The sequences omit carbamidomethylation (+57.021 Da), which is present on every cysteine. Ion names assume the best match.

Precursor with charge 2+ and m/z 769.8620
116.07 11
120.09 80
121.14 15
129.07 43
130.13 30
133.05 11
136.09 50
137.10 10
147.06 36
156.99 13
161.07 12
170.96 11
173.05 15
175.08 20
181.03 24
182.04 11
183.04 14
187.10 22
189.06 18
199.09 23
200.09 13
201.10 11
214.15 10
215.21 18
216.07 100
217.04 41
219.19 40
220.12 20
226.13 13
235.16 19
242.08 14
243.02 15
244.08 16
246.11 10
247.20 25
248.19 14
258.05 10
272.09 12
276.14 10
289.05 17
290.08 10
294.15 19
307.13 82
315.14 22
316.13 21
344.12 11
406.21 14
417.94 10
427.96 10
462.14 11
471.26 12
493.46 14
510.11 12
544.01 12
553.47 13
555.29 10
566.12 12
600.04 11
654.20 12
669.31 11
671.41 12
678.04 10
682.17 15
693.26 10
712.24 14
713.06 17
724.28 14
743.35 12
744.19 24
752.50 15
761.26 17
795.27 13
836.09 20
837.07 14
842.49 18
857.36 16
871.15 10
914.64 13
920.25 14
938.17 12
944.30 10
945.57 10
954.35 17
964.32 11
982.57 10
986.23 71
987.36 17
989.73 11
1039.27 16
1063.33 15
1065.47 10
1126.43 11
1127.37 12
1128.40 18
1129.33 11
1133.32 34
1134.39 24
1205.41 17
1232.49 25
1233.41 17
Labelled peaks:
- y1 +K, 147.06
- y2 +C, 307.13
- y3 +V, 406.21
- y5 +EF, 682.17
- y6 +I, 795.27
- y8 +ED, 1039.27
- b2 +DV, 215.21
- b3 +E, 344.12
- b6 +RED, 744.19
- b7 +I, 857.36
- b8 +E, 986.23
- b9 +F, 1133.32
- b10 +V, 1232.49
- y1-H2O, 129.07
- y2-H2O, 289.05
- a2, 187.10
- imm. F, 120.09
- b8 isotope, 987.36
- b9 isotope, 1134.39
- b10 isotope, 1233.41
Best candidate: DVEREDIEFVCK
Match confidence: 0.99
Precursor error: +0.8 ppm
Share of listed intensity explained: 32%
Protein match: T-complex protein 1 subunit delta (CCT4, Q9VK69)
Protein's organism: Drosophila melanogaster
Order not fixed by the main ion series: D1-V2, E5-D6

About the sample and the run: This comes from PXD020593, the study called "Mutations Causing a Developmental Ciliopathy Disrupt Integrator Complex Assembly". The study covers Drosophila melanogaster and Homo sapiens. Sample conditions: strain: S2. Protease used: trypsin. Analysis was carried out on Orbitrap Fusion. Expect fragment mass errors of up to 0.5 m/z.